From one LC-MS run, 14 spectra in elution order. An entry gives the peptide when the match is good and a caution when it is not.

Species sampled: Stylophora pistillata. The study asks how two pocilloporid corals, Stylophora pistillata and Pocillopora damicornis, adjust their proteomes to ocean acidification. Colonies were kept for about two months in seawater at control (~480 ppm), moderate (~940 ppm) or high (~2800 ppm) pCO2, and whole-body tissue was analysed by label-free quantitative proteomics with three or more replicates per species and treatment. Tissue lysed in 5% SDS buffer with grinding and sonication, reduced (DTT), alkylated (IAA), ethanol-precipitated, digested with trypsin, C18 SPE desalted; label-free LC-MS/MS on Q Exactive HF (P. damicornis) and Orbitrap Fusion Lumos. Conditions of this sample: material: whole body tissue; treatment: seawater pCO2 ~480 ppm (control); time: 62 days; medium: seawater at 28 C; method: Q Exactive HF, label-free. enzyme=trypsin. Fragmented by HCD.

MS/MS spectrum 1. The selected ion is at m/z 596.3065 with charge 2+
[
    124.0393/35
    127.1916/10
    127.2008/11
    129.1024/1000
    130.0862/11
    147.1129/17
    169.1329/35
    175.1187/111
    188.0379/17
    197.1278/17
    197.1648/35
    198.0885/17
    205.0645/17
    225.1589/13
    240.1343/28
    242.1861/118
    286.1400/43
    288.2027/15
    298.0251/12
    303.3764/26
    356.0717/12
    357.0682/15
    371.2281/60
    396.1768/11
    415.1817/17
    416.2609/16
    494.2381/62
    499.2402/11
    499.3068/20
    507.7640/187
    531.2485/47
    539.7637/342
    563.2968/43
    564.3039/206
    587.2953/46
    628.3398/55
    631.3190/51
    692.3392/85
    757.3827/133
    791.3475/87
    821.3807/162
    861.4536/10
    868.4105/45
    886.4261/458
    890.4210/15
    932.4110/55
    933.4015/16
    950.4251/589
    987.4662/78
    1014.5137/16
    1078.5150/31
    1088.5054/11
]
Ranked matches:
1. IKEEEM[Oxidation]QIR (confidence 99%)
Calculated mass: 1190.5965 Da; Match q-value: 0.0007; Order not shown by the fragments: none
Assignments: {"175.1187": "y1", "225.1589": "b2-17", "242.1861": "b2", "288.2027": "y2", "371.2281": "b3", "416.2609": "y3", "507.7640": "y8-64^2", "531.2485": "y8-17^2", "539.7637": "y8^2", "563.2968": "y4", "564.3039": "precursor-64^2", "587.2953": "precursor-18^2", "628.3398": "y5-64", "692.3392": "y5", "757.3827": "y6-64", "821.3807": "y6", "886.4261": "y7-64", "932.4110": "y7-18", "933.4015": "y7-17", "950.4251": "y7", "1014.5137": "y8-64", "1078.5150": "y8"}

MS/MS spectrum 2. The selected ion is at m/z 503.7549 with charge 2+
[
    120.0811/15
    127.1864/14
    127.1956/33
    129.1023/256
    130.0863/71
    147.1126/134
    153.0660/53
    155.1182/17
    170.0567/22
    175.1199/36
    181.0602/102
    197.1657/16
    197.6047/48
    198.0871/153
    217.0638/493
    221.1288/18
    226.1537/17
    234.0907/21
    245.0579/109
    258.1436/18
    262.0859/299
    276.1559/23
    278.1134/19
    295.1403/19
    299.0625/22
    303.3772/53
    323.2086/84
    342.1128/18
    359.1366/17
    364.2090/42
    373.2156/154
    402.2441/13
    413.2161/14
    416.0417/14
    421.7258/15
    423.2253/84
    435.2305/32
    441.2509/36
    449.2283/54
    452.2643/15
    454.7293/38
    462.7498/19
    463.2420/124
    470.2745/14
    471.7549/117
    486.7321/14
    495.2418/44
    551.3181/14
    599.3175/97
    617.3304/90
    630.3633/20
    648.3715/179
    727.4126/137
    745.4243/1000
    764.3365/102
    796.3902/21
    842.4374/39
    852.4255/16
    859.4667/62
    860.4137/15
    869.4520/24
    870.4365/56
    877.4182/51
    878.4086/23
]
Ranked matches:
1. M[Oxidation]NPPKFEK (confidence 99%)
Calculated mass: 1005.4954 Da; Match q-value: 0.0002; Order not shown by the fragments: none
Assignments: {"120.0811": "F immonium", "129.1023": "y1-18", "130.0863": "y1-17", "147.1126": "y1", "198.0871": "b2-64", "226.1537": "int(PK)", "234.0907": "a2", "245.0579": "b2-17", "258.1436": "y2-18", "262.0859": "b2", "276.1559": "y2", "295.1403": "b3-64", "323.2086": "int(PPK)", "342.1128": "b3-17", "359.1366": "b3", "364.2090": "y6-18^2", "373.2156": "y6^2", "421.7258": "y7-17^2", "423.2253": "y3", "470.2745": "int(PPKF)", "471.7549": "precursor-64^2", "495.2418": "precursor-17^2", "551.3181": "y4", "599.3175": "int(PPKFE)", "630.3633": "y5-18", "648.3715": "y5", "727.4126": "y6-18", "745.4243": "y6", "842.4374": "y7-17", "859.4667": "y7"}

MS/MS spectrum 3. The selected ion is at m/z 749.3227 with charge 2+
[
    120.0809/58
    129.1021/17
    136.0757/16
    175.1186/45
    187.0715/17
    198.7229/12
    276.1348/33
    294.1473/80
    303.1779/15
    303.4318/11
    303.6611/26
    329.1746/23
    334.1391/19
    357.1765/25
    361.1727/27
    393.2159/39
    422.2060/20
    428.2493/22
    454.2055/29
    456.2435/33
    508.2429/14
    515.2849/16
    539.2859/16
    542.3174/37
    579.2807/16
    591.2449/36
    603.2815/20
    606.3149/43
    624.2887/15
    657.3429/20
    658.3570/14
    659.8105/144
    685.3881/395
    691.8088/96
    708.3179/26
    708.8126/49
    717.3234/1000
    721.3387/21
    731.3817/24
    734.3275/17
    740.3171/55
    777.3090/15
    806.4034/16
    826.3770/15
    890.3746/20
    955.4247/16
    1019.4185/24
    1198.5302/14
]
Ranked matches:
1. DAFQEADDM[Oxidation]RQR (confidence 99%)
Calculated mass: 1496.6314 Da; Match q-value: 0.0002; Order not shown by the fragments: Q4-E5, A6-D7, M9-R10
Assignments: {"120.0809": "F immonium", "175.1186": "y1", "187.0715": "b2", "303.1779": "y2", "334.1391": "b3", "422.2060": "y7-64^2", "454.2055": "y7^2", "542.3174": "y4-64", "591.2449": "b5", "606.3149": "y4", "657.3429": "y5-64", "659.8105": "y11-64^2", "691.8088": "y11^2", "717.3234": "precursor-64^2", "721.3387": "y5", "740.3171": "precursor-18^2", "777.3090": "b7", "890.3746": "y7-17", "1019.4185": "y8-17"}

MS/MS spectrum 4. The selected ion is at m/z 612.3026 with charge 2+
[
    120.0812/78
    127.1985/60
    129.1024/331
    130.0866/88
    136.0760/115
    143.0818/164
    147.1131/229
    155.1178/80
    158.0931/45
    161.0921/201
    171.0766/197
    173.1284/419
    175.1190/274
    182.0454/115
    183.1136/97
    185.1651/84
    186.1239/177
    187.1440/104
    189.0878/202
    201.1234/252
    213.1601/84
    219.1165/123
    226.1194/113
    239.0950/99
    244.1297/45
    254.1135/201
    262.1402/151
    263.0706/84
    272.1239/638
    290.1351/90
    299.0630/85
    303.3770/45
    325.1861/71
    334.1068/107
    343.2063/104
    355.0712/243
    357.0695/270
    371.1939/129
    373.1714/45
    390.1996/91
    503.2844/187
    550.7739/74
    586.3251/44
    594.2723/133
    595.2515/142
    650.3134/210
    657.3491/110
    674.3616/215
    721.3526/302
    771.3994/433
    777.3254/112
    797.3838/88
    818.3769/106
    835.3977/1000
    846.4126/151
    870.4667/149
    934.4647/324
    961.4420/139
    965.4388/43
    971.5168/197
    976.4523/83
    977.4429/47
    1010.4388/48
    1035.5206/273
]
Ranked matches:
1. STTVNAM[Oxidation]LQDK (confidence 99%)
Calculated mass: 1222.5864 Da; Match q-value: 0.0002; Order not shown by the fragments: S1-T2
Assignments: {"129.1024": "y1-18", "130.0866": "y1-17", "147.1131": "y1", "161.0921": "a2", "171.0766": "b2-18", "173.1284": "int(TV-28)", "183.1136": "int(TV-18)", "189.0878": "b2", "201.1234": "int(TV)", "244.1297": "y2-18", "262.1402": "y2", "272.1239": "b3-18", "290.1351": "b3", "371.1939": "b4-18", "373.1714": "y3-17", "390.1996": "y3", "503.2844": "y4", "586.3251": "y5-64", "650.3134": "y5", "721.3526": "y6", "771.3994": "y7-64", "818.3769": "y7-17", "835.3977": "y7", "870.4667": "y8-64", "934.4647": "y8", "971.5168": "y9-64", "1035.5206": "y9"}

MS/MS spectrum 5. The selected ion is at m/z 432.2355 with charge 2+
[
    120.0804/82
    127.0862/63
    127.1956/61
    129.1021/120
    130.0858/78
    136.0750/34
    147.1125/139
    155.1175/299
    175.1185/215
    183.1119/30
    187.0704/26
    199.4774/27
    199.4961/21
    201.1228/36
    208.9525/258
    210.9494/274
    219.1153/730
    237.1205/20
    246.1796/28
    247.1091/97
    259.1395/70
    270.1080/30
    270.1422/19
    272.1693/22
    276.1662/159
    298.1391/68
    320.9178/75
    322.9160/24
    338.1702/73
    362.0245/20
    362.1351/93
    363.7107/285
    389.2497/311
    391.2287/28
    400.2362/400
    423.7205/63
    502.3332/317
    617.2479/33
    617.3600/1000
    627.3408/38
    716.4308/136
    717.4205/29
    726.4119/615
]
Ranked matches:
1. M[Oxidation]VDLLTR (confidence 65%)
2. M[Oxidation]VDIITR (confidence 30%)
These differ only by I and L, which have the same mass.
Assignments (first sequence): {"175.1185": "y1", "183.1119": "b2-64", "219.1153": "a2", "247.1091": "b2", "259.1395": "y2-17", "276.1662": "y2", "298.1391": "b3-64", "362.1351": "b3", "389.2497": "y3", "400.2362": "precursor-64^2", "423.7205": "precursor-17^2", "502.3332": "y4", "617.3600": "y5", "716.4308": "y6"}

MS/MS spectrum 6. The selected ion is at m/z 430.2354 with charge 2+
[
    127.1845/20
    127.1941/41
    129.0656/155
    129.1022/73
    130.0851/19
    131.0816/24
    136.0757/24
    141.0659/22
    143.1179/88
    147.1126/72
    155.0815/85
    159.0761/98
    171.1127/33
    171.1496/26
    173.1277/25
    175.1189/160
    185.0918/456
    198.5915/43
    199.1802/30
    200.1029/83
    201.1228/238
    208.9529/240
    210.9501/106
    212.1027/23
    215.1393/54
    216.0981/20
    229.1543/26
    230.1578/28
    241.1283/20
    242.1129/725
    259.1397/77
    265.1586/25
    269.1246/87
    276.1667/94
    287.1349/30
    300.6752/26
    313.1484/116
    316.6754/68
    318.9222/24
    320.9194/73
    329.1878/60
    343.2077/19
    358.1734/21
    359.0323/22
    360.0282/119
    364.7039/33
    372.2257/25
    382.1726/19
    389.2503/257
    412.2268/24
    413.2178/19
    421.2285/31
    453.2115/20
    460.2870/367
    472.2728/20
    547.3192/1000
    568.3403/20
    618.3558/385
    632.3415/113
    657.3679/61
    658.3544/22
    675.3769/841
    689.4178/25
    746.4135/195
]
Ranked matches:
1. [Acetyl]-AAGASAITR (confidence 99%)
Calculated mass: 858.4559 Da; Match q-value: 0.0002; Order not shown by the fragments: none
Assignments: {"129.0656": "int(AG)", "131.0816": "int(AS-28)", "141.0659": "int(AS-18)", "159.0761": "int(AS)", "175.1189": "y1", "185.0918": "b2", "200.1029": "int(AGA)", "215.1393": "int(IT)", "216.0981": "int(GAS)", "242.1129": "b3", "259.1397": "y2-17", "265.1586": "y5-18^2", "276.1667": "y2", "287.1349": "int(AGAS)", "300.6752": "y6-18^2", "313.1484": "b4", "329.1878": "y7-18^2", "364.7039": "y8-18^2", "372.2257": "y3-17", "382.1726": "b5-18", "389.2503": "y3", "421.2285": "precursor-18^2", "453.2115": "b6-18", "460.2870": "y4", "547.3192": "y5", "618.3558": "y6", "657.3679": "y7-18", "658.3544": "y7-17", "675.3769": "y7", "746.4135": "y8"}

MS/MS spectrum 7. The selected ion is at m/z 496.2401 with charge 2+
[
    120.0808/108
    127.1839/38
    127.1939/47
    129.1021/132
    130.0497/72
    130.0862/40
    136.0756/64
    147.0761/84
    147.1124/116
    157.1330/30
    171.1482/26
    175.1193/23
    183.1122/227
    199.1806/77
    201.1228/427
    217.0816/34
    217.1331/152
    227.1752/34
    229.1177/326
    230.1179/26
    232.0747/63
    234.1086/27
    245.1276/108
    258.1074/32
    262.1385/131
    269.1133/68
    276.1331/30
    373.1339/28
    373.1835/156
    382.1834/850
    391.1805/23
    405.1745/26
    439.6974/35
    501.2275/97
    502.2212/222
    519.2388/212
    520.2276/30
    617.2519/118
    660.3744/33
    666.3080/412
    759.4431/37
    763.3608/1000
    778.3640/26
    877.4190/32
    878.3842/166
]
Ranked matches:
1. IDPFQEDK (confidence 99%)
Calculated mass: 990.4658 Da; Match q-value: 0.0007; Order not shown by the fragments: none
Assignments: {"120.0808": "F immonium", "129.1021": "y1-18", "130.0862": "y1-17", "147.1124": "y1", "201.1228": "a2", "217.1331": "int(PF-28)", "229.1177": "b2", "245.1276": "int(PF)", "258.1074": "int(QE)", "262.1385": "y2", "276.1331": "int(FQ)", "373.1339": "int(QED)", "373.1835": "int(PFQ)", "382.1834": "y6^2", "391.1805": "y3", "405.1745": "int(FQE)", "439.6974": "y7^2", "501.2275": "y4-18", "519.2388": "y4", "617.2519": "int(PFQED)", "666.3080": "y5", "763.3608": "y6", "878.3842": "y7"}

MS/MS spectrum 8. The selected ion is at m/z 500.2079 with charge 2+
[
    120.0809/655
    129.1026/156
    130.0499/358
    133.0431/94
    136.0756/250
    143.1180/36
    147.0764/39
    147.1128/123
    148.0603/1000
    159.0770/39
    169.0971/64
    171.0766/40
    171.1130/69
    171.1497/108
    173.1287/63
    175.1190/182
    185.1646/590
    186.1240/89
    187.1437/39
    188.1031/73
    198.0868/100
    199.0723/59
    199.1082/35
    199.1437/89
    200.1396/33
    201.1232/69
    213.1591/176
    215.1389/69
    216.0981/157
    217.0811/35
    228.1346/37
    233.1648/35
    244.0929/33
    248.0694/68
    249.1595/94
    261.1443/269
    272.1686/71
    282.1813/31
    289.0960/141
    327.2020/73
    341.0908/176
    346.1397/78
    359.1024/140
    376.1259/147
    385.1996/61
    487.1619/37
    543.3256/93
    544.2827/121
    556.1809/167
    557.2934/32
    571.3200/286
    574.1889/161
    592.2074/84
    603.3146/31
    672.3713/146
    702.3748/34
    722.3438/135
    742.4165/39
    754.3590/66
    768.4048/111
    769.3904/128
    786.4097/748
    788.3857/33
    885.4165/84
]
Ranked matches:
1. ESC[Carbamidomethyl]QSFLE (confidence 90%)
Calculated mass: 998.4015 Da; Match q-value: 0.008; Order not shown by the fragments: E1-S2, C3-S5
Assignments: {"120.0809": "F immonium", "130.0499": "y1-18", "133.0431": "C(cam) immonium", "148.0603": "y1", "199.0723": "b2-18", "217.0811": "b2", "261.1443": "y2", "359.1024": "b3-18", "376.1259": "int(SC[Carbamidomethyl]Q)", "487.1619": "b4-18", "574.1889": "b5-18", "592.2074": "b5"}

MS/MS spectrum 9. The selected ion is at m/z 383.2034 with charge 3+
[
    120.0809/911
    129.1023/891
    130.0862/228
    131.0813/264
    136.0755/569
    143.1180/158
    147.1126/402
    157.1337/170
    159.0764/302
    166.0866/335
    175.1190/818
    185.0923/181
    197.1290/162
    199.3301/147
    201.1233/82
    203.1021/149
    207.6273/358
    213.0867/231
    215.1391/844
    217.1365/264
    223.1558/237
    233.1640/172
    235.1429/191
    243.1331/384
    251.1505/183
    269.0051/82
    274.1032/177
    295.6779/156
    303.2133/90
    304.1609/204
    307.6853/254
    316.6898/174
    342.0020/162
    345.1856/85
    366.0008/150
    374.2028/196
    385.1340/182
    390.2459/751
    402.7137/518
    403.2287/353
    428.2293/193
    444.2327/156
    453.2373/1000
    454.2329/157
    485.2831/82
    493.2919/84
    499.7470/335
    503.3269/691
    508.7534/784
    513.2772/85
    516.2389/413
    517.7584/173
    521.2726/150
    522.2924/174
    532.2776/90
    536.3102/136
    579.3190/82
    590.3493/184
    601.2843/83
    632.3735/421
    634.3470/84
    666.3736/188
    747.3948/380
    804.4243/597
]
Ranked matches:
1. IETGDELSKR (confidence 99%)
Calculated mass: 1146.5881 Da; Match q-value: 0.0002; Order not shown by the fragments: none
Assignments: {"131.0813": "int(TG-28)", "159.0764": "int(TG)", "175.1190": "y1", "201.1233": "int(LS)", "215.1391": "a2", "243.1331": "b2", "274.1032": "int(TGD)", "303.2133": "y2", "307.6853": "y5-18^2", "316.6898": "y5^2", "374.2028": "y6^2", "390.2459": "y3", "402.7137": "y7^2", "444.2327": "y8-18^2", "453.2373": "y8^2", "503.3269": "y4", "508.7534": "y9-18^2", "517.7584": "y9^2", "632.3735": "y5", "747.3948": "y6", "804.4243": "y7"}

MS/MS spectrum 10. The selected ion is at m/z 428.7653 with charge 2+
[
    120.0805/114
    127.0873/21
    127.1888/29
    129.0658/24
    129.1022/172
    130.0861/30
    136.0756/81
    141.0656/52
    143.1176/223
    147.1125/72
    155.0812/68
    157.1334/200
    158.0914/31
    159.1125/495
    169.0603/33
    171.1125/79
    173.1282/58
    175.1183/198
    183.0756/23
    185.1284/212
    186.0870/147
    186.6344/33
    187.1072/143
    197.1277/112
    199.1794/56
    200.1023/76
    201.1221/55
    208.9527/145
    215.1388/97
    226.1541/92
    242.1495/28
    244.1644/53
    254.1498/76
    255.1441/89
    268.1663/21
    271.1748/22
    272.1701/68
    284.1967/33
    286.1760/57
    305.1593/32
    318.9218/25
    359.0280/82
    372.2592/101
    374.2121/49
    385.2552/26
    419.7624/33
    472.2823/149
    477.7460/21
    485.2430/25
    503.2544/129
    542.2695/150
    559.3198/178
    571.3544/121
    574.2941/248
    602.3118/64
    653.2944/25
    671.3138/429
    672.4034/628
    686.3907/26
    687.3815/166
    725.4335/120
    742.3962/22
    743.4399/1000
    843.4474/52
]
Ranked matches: unidentified

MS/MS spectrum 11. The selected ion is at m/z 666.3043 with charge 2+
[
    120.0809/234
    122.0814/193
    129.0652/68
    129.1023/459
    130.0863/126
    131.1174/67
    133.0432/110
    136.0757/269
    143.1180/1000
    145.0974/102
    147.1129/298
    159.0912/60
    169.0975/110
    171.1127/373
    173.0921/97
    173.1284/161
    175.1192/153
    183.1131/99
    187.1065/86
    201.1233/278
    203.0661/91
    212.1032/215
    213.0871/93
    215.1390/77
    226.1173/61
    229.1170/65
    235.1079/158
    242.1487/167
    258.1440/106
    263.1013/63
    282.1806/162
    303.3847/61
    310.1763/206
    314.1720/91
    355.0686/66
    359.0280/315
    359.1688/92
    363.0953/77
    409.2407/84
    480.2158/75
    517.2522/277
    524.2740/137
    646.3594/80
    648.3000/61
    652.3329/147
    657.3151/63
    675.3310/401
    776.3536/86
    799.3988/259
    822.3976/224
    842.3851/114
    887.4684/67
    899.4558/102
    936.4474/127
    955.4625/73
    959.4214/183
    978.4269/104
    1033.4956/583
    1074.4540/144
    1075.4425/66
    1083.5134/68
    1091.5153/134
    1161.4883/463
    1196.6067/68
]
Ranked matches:
1. GISDC[Carbamidomethyl]FQDVYK (confidence 99%)
Calculated mass: 1330.5864 Da; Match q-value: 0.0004; Order not shown by the fragments: G1-I2
Assignments: {"120.0809": "F immonium", "129.1023": "y1-18", "130.0863": "y1-17", "133.0432": "C(cam) immonium", "136.0757": "Y immonium", "143.1180": "a2", "147.1129": "y1", "171.1127": "b2", "258.1440": "b3", "310.1763": "y2", "363.0953": "int(SDC[Carbamidomethyl])", "409.2407": "y3", "480.2158": "y7^2", "524.2740": "y4", "652.3329": "y5", "799.3988": "y6", "959.4214": "y7", "1074.4540": "y8", "1161.4883": "y9"}

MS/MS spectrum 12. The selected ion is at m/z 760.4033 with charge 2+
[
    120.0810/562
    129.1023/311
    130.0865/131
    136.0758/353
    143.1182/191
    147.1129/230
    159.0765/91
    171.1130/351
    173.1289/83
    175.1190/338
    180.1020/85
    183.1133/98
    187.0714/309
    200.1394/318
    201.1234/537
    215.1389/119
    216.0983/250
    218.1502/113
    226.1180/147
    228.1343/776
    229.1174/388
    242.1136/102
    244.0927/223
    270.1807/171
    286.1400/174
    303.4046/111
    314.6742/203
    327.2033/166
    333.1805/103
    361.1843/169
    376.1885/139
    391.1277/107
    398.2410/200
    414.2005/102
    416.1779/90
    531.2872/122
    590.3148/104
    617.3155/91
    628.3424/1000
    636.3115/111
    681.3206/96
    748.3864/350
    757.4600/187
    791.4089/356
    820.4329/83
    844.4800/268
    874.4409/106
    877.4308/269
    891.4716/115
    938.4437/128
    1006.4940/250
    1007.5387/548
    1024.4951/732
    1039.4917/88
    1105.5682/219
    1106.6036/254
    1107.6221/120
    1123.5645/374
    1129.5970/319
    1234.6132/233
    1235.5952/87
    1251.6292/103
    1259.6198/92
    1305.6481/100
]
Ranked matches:
1. GEVQVYSPEGTLLK (confidence 95%)
Calculated mass: 1518.7930 Da; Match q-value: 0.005; Order not shown by the fragments: G1-E2, S7-L13
Assignments: {"129.1023": "y1-18", "130.0865": "y1-17", "136.0758": "Y immonium", "147.1129": "y1", "159.0765": "a2", "187.0714": "b2", "286.1400": "b3", "414.2005": "b4", "844.4800": "y8", "1007.5387": "y9", "1106.6036": "y10"}
Probable second peptide in the scan: AVVQVFEGTSGIDAK, 2+, precursor 760.91. Ions: b2 171.1130, y2 218.1502, b3 270.1807, b4 398.2410, y6 590.3148, y8 748.3864, y9 877.4308, y10 1024.4951, y11 1123.5645, y12 1251.6292

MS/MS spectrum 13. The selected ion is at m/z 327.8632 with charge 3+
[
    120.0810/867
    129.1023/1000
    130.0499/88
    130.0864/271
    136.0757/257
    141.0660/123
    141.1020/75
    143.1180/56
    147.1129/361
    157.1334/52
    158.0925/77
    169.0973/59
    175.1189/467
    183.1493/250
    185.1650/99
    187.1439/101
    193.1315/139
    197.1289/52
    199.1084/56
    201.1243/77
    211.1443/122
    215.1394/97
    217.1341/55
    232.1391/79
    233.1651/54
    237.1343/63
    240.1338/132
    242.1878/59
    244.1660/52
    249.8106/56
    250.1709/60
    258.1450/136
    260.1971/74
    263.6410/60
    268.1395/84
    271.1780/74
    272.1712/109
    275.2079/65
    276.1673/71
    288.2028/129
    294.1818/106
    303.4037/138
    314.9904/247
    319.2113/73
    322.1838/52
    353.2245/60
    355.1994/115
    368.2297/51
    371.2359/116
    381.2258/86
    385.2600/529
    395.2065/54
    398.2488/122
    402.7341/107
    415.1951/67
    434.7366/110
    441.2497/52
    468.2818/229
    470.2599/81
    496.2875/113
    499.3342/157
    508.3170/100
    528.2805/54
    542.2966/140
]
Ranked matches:
1. KEPLEPLR (confidence 90%)
Calculated mass: 980.5655 Da; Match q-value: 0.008; Order not shown by the fragments: K1-E2
Assignments: {"158.0925": "y1-17", "169.0973": "b3-18^2", "175.1189": "y1", "193.1315": "y3^2", "240.1338": "b2-18", "258.1450": "b2", "271.1780": "y2-17", "288.2028": "y2", "322.1838": "precursor-17^3", "355.1994": "b3", "368.2297": "y3-17", "385.2600": "y3", "468.2818": "b4", "496.2875": "y4-18"}

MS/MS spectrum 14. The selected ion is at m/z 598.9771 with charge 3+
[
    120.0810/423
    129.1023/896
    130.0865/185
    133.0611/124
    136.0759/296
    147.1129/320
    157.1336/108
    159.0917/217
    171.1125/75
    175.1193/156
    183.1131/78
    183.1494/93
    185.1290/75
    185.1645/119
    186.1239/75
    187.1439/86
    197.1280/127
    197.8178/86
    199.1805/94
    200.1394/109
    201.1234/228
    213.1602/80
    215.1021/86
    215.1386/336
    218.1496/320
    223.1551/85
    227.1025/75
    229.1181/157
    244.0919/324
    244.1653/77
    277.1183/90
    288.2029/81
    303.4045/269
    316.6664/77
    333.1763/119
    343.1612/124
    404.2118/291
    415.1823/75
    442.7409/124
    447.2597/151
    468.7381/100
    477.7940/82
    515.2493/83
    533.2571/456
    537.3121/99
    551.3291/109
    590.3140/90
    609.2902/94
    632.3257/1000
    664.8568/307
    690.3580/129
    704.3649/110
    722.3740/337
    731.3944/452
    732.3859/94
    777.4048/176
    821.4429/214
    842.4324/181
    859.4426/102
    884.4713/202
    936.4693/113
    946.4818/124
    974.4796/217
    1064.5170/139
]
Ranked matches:
1. YKDTTLVDQVVEADAK (confidence 99%)
Calculated mass: 1793.9047 Da; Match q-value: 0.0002; Order not shown by the fragments: Y1-T5
Assignments: {"129.1023": "y1-18", "130.0865": "y1-17", "136.0759": "Y immonium", "147.1129": "y1", "185.1645": "int(LV-28)", "187.1439": "int(TL-28)", "197.1280": "int(TL-18)", "200.1394": "y2-18", "201.1234": "y2-17", "213.1602": "int(LV)", "215.1021": "int(VD)", "215.1386": "int(TL)", "218.1496": "y2", "229.1181": "int(VE)", "244.0919": "int(DQ)", "316.6664": "y6^2", "333.1763": "y3", "343.1612": "int(VDQ)", "404.2118": "y4", "415.1823": "int(VEAD)", "468.7381": "b8^2", "515.2493": "y5-18", "533.2571": "y5", "609.2902": "b5", "632.3257": "y6", "704.3649": "b6-18", "722.3740": "b6", "731.3944": "y7", "821.4429": "b7", "842.4324": "y8-17", "936.4693": "b8", "974.4796": "y9", "1064.5170": "b9"}